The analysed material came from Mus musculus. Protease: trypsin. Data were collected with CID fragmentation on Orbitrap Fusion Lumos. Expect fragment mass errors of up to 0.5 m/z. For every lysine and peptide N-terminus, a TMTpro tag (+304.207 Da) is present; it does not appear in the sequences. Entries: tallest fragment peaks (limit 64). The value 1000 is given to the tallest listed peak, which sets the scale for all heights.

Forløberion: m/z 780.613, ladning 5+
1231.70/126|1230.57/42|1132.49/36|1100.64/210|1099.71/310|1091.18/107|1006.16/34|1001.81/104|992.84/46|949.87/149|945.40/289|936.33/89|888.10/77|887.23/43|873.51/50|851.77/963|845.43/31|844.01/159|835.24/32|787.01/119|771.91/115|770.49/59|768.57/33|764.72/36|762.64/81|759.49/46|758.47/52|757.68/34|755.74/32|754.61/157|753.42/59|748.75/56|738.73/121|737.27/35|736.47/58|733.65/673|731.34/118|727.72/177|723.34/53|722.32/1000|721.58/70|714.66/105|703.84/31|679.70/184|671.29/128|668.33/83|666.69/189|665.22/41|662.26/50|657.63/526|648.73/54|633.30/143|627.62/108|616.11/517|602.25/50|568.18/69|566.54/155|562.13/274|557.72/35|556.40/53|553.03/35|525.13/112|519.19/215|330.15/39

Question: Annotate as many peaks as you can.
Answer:
- 668.33: y14+++
- 679.70: b6++
- 714.66: y8++
- 733.65: y16+++
- 736.47: b7++
- 762.64: b4
- 844.01: y11++
- 851.77: b9++
- 945.40: y13++
- 949.87: b11++
- 1001.81: y14++
- 1006.16: b12++
- 1099.71: y16++

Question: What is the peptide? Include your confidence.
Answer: TELNYKNTEPVLDSDGSYFM[Oxidation]YSKLR, 99%

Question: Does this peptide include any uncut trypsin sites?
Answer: Uncut after K6 and K23; total 2.

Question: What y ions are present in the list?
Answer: y8, y11, y13, y14 and y16.

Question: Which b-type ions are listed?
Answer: b4, b6, b7, b9, b11 and b12.